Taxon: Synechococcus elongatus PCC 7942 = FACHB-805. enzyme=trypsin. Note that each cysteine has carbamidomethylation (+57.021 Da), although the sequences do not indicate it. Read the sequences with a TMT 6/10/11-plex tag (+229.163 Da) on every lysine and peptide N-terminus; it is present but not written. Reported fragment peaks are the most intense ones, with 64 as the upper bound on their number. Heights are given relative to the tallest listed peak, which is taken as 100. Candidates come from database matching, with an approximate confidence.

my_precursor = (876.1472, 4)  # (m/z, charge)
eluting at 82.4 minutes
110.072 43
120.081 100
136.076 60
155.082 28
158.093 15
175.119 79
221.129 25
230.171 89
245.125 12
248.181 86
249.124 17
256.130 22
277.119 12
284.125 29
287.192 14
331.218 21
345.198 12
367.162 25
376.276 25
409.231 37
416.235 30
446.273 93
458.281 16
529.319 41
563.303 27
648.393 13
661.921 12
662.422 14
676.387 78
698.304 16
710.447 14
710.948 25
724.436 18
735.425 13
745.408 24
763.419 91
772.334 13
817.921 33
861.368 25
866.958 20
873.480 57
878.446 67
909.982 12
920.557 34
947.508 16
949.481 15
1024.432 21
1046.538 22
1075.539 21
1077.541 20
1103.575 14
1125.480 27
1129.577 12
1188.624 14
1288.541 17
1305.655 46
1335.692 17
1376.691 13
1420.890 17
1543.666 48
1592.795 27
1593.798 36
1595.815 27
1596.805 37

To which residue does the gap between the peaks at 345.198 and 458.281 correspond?
The distance between the peaks is 113.083, which fits the residue mass of leucine or isoleucine (L/I), 113.084.

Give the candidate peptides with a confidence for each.
DLAFSPGETFEATFSEPGTYTYYCEPHR
Certainty: very strong

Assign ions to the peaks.
- 110.072: immonium H
- 120.081: immonium F
- 136.076: immonium Y
- 158.093: y1-NH3
- 175.119: y1
- 230.171: whole tag
- 256.130: PGT internal
- 284.125: PGE internal
- 345.198: b1
- 409.231: y3
- 458.281: b2
- 529.319: b3
- 648.393: a4
- 676.387: b4
- 698.304: y5
- 735.425: a5
- 745.408: b5-H2O
- 763.419: b5
- 772.334: y12²⁺
- 861.368: y6
- 1024.432: y7
- 1046.538: b8
- 1125.480: y8
- 1129.577: b9-H2O
- 1288.541: y9
- 1543.666: y12
Another precursor seems to contribute: GEFLSDAQLDALSR, charge 2, m/z 875.96; its peaks: b2 416.235, y4 446.273, b3 563.303, y8 873.480, b6 878.446, b7 949.481, y10 1075.539, b8 1077.541, y11 1188.624, b10 1305.655, y12 1335.692, b11 1376.691